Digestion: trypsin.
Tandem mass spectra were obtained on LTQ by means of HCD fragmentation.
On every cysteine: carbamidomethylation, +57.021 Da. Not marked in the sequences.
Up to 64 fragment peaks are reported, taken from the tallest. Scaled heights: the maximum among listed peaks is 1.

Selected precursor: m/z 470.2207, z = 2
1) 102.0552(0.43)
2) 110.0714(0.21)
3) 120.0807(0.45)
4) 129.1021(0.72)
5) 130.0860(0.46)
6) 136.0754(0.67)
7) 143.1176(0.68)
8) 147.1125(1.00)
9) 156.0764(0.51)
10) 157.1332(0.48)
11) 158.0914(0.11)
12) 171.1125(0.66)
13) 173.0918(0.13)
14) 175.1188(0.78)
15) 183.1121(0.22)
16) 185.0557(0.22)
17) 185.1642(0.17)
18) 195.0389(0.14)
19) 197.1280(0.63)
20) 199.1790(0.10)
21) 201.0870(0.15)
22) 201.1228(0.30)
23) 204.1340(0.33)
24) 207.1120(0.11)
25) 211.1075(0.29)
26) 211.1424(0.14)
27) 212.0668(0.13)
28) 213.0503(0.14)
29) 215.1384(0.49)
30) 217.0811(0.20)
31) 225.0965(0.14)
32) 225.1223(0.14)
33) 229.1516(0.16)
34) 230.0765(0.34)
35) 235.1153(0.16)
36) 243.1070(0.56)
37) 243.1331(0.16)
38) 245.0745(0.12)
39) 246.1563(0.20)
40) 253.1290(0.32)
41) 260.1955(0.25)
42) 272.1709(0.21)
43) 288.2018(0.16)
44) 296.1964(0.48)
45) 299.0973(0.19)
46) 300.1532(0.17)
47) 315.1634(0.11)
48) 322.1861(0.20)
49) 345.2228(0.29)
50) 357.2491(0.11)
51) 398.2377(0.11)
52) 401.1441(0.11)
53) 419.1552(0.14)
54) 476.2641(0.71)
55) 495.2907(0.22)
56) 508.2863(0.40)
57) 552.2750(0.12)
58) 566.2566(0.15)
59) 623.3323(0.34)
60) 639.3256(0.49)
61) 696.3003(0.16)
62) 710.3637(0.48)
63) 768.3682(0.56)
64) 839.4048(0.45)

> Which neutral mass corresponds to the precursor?
938.427 Da, from (m/z − 1.00728) × 2.

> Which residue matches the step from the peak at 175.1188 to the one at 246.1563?
The spacing comes out at 71.0375. That corresponds to alanine (A), residue mass 71.0371.

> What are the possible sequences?
1) DNSFMVAR | firm, 99%

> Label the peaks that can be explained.
mz,ion
120.0807,Imm-F
158.0914,y1-NH3+
175.1188,y1+
212.0668,b2-H2O+
213.0503,b2-NH3+
230.0765,b2+
246.1563,y2+
299.0973,b3-H2O+
345.2228,y3+
476.2641,y4+
623.3323,y5+
710.3637,y6+

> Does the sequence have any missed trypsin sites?
None.